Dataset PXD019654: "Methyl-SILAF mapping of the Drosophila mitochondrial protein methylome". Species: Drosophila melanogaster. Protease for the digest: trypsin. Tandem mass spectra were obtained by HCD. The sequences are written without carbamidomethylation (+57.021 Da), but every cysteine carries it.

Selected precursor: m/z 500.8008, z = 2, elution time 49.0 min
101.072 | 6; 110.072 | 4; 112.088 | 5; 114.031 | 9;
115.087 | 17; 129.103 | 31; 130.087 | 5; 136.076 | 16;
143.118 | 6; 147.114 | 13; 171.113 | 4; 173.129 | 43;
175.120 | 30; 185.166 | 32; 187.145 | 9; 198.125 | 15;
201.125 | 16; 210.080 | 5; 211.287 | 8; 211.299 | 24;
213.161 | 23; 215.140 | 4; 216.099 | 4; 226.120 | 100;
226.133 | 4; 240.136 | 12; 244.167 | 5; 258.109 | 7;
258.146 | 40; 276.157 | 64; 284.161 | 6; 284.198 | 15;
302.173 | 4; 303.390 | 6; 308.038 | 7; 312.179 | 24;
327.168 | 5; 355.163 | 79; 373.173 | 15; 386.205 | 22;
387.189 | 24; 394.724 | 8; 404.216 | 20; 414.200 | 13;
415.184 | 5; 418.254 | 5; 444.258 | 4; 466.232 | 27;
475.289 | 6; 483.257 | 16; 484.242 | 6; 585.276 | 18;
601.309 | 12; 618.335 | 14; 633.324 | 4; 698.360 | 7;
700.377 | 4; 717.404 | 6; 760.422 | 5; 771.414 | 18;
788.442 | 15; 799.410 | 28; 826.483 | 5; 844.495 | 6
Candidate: LVAVAESRR
Probability: 0.99
Modifications: none
Elemental formula: C42H77N15O13
Monoisotopic mass: 999.5825 Da
Error: +4.5 ppm
Explained intensity: 22%
Measured neutral mass: 999.587 Da
Peak labels:
185.166: a2
175.120: y1
387.189: int VAES
213.161: b2
771.414: y7-NH3
284.198: b3
788.442: y7
618.335: y5
601.309: y5-NH3
394.724: y7++
717.404: y6
418.254: y3
112.088: Imm-R-NH3
826.483: b8
700.377: y6-NH3
444.258: y8++